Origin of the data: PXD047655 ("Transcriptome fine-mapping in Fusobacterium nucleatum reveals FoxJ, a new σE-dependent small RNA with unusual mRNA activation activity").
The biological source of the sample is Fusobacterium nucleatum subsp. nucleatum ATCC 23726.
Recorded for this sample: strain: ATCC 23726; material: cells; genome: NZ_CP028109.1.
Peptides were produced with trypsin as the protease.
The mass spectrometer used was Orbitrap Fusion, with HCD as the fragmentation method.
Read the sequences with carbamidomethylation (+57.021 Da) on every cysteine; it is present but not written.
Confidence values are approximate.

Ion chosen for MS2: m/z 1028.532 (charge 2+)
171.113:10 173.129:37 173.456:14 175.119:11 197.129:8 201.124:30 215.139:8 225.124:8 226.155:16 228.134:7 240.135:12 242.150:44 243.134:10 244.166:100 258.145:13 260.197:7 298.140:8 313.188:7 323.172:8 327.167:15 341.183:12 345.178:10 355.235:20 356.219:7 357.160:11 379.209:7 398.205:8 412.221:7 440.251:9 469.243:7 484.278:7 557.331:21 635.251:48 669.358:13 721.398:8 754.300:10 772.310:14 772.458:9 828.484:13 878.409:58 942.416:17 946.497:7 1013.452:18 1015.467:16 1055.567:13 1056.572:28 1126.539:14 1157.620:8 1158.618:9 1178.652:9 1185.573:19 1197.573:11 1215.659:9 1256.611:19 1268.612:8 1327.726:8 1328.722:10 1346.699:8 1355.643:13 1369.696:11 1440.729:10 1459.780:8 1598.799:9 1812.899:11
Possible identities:
- TVGSLSAALAGLHPMQYDPK [99%]
Molecular formula: C91H146N24O28S | Calculated monoisotopic mass: 2055.0459 Da | Explained intensity: 60% | Cleavages seen: 11 of 19 | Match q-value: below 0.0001 | Protein: Hep/Hag repeat protein (HMPREF0397_0351, D5RAW6) | Residues: 369-388 | Measured neutral mass: 2055.049 Da | Residues the ladder does not order: T1-V2, S6-A7, G11-L12, P14-D18, P19-K20
Assigned peaks: int(GL) at 171.11; a2 at 173.13; b2 at 201.12; y2-H2O at 226.16; b3-H2O at 240.14; int(LAG) at 242.15; y2 at 244.17; b3 at 258.15; int(ALAG) at 313.19; b4-H2O at 327.17; y3-H2O at 341.18; b4 at 345.18; int(LAGL) at 355.24; int(PMQ) at 357.16; int(AGLH) at 379.21; b5-H2O at 440.25; int(PMQYD) at 635.25; b8-H2O at 669.36; y7 at 878.41; y8 at 1015.47; b13 at 1178.65; y10 at 1185.57; y11 at 1256.61; y12 at 1369.70; y13 at 1440.73; y15 at 1598.80; b18 at 1812.90